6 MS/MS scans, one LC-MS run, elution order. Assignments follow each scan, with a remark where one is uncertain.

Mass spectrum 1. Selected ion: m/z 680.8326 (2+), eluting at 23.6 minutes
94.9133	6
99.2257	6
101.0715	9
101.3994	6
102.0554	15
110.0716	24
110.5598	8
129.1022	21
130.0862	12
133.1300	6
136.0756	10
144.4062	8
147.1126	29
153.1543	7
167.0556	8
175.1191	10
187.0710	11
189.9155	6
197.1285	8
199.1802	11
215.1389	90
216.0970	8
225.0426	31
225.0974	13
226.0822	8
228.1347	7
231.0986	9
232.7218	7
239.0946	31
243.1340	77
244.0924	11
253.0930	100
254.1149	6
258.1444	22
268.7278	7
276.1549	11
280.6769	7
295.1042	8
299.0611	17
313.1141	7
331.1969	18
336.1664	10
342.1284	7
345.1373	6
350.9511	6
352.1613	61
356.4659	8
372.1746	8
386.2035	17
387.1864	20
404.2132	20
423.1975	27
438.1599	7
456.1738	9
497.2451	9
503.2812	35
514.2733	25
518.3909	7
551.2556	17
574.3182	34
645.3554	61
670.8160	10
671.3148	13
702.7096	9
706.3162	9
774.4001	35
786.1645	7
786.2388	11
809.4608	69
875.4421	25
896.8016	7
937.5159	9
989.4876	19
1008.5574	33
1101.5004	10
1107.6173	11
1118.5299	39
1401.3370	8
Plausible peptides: no reliable match

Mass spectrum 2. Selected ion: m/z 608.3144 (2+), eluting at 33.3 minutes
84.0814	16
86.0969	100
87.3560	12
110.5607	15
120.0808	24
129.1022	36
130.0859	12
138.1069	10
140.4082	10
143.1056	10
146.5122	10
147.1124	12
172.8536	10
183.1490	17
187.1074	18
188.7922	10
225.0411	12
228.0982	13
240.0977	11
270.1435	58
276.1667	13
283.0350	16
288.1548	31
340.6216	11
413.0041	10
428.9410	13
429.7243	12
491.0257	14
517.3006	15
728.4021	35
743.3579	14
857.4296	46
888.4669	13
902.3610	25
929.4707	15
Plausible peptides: unassigned

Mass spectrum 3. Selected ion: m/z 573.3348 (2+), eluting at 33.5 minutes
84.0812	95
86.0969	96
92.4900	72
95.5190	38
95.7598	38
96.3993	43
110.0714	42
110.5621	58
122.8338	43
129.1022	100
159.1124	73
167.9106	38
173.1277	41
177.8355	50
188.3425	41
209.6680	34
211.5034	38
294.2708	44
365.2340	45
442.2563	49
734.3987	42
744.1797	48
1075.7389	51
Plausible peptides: no reliable match

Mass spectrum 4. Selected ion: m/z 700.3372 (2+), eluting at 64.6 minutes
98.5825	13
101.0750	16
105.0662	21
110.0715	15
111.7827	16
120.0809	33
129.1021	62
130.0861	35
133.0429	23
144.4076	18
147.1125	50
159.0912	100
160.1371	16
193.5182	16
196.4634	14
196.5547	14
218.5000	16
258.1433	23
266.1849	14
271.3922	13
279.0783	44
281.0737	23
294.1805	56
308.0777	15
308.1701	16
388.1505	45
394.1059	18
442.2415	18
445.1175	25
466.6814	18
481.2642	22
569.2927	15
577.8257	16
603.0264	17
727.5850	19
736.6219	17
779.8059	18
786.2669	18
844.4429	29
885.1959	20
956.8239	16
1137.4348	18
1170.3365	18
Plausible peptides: no peptide assigned

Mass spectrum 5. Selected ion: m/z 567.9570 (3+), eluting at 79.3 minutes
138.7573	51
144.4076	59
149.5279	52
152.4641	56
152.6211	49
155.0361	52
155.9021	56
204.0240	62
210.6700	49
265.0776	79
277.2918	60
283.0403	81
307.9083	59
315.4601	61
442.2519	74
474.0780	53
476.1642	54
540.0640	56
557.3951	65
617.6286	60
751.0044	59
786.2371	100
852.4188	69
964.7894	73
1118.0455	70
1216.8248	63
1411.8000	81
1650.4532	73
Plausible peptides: none found

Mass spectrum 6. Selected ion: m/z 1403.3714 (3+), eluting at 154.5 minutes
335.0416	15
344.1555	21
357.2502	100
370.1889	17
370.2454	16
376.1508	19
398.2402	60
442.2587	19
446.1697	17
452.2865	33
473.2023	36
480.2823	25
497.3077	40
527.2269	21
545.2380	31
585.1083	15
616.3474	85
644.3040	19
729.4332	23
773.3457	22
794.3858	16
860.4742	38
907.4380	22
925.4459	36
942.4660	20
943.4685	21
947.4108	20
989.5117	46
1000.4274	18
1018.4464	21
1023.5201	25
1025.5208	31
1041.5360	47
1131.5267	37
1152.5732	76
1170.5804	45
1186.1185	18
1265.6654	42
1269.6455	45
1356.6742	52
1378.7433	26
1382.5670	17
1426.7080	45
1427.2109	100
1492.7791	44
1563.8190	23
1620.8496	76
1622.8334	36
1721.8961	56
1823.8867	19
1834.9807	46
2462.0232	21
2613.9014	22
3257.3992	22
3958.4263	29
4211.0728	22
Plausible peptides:
  GLNLVGC[+57.0215]DLVEVSPPYDTTGNTALTGANLLYEMLC[+57.0215]VLPK (confidence 99%)
Modified residues: carbamidomethylation on C7 and carbamidomethylation on C35
Peak identities: 344.1555 = internal-GNTA, 357.2502 = y3, 370.2454 = a4, 376.1508 = internal-PYD, 398.2402 = b4, 446.1697 = internal-GC[+57.0215]DL, 473.2023 = internal-PPYD, 480.2823 = b5-NH3, 497.3077 = b5, 616.3474 = y5, 729.4332 = y6, 860.4742 = y7, 925.4459 = b9-NH3, 942.4660 = b9, 943.4685 = b9 M+1, 989.5117 = y8, 1023.5201 = b10-H2O, 1041.5360 = b10, 1152.5732 = y9, 1170.5804 = b11, 1265.6654 = y10, 1269.6455 = b12, 1356.6742 = b13, 1378.7433 = y11, 1426.7080 = y26++, 1427.2109 = y26++ M+1, 1492.7791 = y12, 1563.8190 = y13, 1620.8496 = y14, 1721.8961 = y15, 1834.9807 = y16

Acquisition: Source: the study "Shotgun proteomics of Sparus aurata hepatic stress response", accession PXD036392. Sampled organism(s): Sparus aurata. Liver proteins extracted in urea/thiourea/CHAPS, cleaned up, SP3 digestion with Trypsin/LysC; 500 ng peptides on nanoLC (50 cm C18 EASY-Spray) coupled to Q Exactive, positive-mode DDA top-10 HCD, label-free. Conditions of this sample: material: liver; trial: net handling; time: 45 days. The digest was prepared with trypsin. Note that the instrument was Q Exactive.